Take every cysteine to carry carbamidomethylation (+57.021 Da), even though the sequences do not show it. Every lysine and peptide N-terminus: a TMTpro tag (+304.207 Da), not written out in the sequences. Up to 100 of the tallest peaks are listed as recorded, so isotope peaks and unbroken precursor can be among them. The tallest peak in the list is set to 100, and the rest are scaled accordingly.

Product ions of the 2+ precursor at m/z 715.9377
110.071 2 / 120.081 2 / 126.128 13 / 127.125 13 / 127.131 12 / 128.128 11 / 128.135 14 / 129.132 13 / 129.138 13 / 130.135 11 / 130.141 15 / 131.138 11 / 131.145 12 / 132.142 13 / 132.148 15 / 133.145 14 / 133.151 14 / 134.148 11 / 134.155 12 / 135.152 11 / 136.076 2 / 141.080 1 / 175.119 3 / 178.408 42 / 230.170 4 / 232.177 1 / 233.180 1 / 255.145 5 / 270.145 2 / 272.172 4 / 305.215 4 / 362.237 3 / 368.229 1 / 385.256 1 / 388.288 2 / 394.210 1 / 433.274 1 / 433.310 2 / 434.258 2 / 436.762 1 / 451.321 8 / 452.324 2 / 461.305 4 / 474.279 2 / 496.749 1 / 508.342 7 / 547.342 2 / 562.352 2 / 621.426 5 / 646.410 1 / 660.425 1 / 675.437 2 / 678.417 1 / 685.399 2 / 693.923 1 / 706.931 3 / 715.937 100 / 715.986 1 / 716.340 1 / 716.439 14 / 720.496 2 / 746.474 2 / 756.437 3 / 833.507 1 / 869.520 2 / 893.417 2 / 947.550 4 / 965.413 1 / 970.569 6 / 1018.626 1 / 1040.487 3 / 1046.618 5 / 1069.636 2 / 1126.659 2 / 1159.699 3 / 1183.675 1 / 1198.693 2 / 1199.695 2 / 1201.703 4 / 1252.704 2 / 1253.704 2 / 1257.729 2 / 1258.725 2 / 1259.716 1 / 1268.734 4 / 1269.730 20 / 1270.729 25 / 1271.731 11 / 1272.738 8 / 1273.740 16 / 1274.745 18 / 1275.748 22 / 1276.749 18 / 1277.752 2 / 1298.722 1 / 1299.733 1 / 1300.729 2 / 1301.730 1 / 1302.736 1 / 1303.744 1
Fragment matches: 175.119 (y1 +R) | 272.172 (y2 +P) | 385.256 (y3 +L) | 685.399 (y7) | 756.437 (y8 +A) | 869.520 (y9 +I) | 970.569 (y10 +T) | 1069.636 (y11 +V) | 362.237 (b1 +G) | 461.305 (b2 +V) | 562.352 (b3 +T) | 675.437 (b4 +I) | 746.474 (b5 +A) | 833.507 (b6 +S) | 947.550 (b8 +GG) | 1046.618 (b9 +V) | 1159.699 (b10 +L) | 255.145 (y2-NH3) | 368.229 (y3-NH3) | 433.310 (a2) | 1018.626 (a9) | 706.931 (precursor-H2O 2+) | 715.937 (precursor 2+) | 305.215 (cleaved tag) | 126.128 (reporter ion) | 127.125 (reporter ion) | 127.131 (reporter ion) | 128.128 (reporter ion) | 128.135 (reporter ion) | 129.132 (reporter ion) | 129.138 (reporter ion) | 130.135 (reporter ion) | 130.141 (reporter ion) | 131.138 (reporter ion) | 131.145 (reporter ion) | 132.142 (reporter ion) | 132.148 (reporter ion) | 133.145 (reporter ion) | 133.151 (reporter ion) | 134.148 (reporter ion) | 134.155 (reporter ion) | 135.152 (reporter ion) | 716.439 (precursor 2+ isotope)
Interpretation: GVTIASGGVLPR
How sure: 99%
Modifications: only the fixed ones
Formula: C57[13C]7H112N16[15N]2O18
Theoretical neutral mass: 1429.8578 Da
Precursor mass error: +2.2 ppm
Matched intensity: 60%
Backbone bonds with an ion: 10 of 11
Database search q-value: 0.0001
Residues the ladder does not order: none

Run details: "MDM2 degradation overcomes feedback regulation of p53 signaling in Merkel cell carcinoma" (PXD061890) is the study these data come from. Species: Homo sapiens. Digestion was done with trypsin. Fragmentation by HCD; spectra measured on Orbitrap Fusion Lumos.